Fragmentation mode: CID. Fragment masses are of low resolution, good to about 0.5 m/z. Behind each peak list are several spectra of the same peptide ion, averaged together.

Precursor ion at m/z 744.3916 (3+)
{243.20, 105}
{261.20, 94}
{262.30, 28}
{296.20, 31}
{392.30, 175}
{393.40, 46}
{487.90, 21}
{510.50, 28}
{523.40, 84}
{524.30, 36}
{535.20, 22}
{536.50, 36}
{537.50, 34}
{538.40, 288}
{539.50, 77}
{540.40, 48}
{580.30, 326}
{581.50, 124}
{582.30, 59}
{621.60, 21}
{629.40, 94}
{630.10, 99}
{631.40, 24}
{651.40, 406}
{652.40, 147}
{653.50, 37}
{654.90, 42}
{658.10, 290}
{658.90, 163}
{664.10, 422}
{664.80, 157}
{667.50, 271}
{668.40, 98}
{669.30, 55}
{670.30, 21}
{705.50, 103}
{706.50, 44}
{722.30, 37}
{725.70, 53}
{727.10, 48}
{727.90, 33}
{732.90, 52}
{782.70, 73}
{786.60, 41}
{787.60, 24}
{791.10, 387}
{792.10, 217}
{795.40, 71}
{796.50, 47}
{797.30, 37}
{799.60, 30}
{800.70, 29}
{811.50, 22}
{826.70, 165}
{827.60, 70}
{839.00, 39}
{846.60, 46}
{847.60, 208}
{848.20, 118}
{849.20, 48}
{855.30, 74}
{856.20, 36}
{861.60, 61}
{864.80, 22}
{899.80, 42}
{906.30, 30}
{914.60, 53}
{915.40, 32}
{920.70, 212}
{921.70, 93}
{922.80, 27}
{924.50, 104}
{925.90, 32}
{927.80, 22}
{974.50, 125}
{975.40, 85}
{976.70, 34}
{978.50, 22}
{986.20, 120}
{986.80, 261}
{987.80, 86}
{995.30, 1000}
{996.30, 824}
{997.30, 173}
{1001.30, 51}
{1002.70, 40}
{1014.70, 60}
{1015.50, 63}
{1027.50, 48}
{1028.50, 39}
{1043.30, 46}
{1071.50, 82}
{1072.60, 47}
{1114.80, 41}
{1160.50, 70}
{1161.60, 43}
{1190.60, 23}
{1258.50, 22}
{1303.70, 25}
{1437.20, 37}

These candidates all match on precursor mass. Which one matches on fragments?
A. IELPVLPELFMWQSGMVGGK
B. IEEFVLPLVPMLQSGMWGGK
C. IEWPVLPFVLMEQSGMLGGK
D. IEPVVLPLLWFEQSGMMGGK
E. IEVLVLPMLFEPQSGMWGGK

Answer D: IEPVVLPLLWFEQSGMMGGK.

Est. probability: 0.99
Fragment assignments:
m/z 243.20: b2
m/z 261.20: y3
m/z 392.30: y4
m/z 393.40: y4 iso1
m/z 523.40: y5
m/z 524.30: y5 iso1
m/z 538.40: b5
m/z 539.50: b5 iso1
m/z 580.30: y6
m/z 629.40: y11(2+)
m/z 651.40: b6
m/z 652.40: b6 iso1
m/z 667.50: y7
m/z 668.40: y7 iso1
m/z 791.10: y14(2+)
m/z 795.40: y8
m/z 796.50: y8 iso1
m/z 826.70: b14(2+)
m/z 847.60: y15(2+)
m/z 861.60: b8
m/z 920.70: b16(2+)
m/z 924.50: y9
m/z 986.20: b17(2+) or y18-H2O(2+)
m/z 995.30: y18(2+)
m/z 1014.70: b18(2+)
m/z 1071.50: y10
m/z 1072.60: y10 iso1